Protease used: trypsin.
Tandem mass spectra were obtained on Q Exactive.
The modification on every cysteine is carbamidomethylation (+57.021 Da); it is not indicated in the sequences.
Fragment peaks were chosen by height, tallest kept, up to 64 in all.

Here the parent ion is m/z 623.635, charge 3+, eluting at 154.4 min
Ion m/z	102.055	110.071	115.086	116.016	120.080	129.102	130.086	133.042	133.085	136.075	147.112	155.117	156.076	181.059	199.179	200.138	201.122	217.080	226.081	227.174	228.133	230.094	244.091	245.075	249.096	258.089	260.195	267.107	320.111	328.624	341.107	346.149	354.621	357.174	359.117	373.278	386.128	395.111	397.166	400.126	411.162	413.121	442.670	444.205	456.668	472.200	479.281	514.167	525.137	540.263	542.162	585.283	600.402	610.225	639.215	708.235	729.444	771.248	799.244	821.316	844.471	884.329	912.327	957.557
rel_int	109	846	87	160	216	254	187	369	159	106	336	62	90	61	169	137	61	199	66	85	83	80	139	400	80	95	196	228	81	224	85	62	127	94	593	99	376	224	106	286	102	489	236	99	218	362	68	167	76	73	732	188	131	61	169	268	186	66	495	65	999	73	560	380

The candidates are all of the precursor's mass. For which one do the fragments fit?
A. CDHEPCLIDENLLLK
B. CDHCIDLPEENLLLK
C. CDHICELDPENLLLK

A, that is, CDHEPCLIDENLLLK. b and y ions matched in the spectrum: 16 for A, 6 for B and 6 for C.

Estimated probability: 99%
Fragment matches: Imm-E at 102.055, Imm-H at 110.071, y1-H2O at 129.102, y1-NH3 at 130.086, a1 at 133.042, y1 at 147.112, internal-LI-CO at 199.179, internal-NL-CO at 200.138, internal-DE-CO at 217.080, internal-EN-H2O at 226.081, internal-LI at 227.174, internal-NL at 228.133, internal-PC-CO at 230.094, internal-EN at 244.091, internal-DE at 245.075, internal-HE-H2O at 249.096, internal-PC at 258.089, y2 at 260.195, internal-HE at 267.107, b5^2 at 320.111, internal-DEN-H2O at 341.107, internal-ENL at 357.174, internal-DEN at 359.117, y3 at 373.278, b3-H2O at 395.111, b6^2 at 400.126, b3 at 413.121, b7^2 at 456.668, internal-IDEN at 472.200, y8^2 at 479.281, a4 at 514.167, b4 at 542.162, y5 at 600.402, b5 at 639.215, y6 at 729.444, a6 at 771.248, b6 at 799.244, y7 at 844.471, a7 at 884.329, b7 at 912.327, y8 at 957.557